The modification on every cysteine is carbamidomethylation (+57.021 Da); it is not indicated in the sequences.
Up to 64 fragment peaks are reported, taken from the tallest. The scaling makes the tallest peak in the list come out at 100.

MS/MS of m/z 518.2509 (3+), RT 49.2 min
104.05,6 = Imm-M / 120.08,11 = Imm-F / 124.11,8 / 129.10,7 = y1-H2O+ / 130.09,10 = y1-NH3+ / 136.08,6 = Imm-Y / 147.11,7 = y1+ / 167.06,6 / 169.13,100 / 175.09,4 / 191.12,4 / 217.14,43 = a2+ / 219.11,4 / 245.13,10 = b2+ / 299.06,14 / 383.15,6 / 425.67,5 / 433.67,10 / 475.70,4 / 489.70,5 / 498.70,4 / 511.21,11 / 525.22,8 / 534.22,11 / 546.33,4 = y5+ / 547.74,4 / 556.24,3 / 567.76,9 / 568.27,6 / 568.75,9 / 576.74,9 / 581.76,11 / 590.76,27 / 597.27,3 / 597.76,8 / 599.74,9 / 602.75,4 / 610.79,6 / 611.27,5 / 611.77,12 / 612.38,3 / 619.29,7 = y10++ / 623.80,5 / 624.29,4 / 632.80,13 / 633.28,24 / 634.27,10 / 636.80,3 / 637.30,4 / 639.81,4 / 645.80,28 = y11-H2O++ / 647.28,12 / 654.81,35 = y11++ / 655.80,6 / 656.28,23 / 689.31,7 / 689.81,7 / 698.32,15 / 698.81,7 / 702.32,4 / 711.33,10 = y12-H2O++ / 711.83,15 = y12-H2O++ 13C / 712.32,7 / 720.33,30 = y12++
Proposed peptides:
1) LMAFYETISQAIK with a calcium ion in place of two protons (+37.947 Da); the site is not settled [very low, 30%]

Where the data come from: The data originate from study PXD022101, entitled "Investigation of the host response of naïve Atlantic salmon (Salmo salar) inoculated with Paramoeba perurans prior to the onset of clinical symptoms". organism=Salmo salar. Recorded for this sample: material: blood serum. Protease used: trypsin. Spectra were recorded on Q Exactive using HCD fragmentation.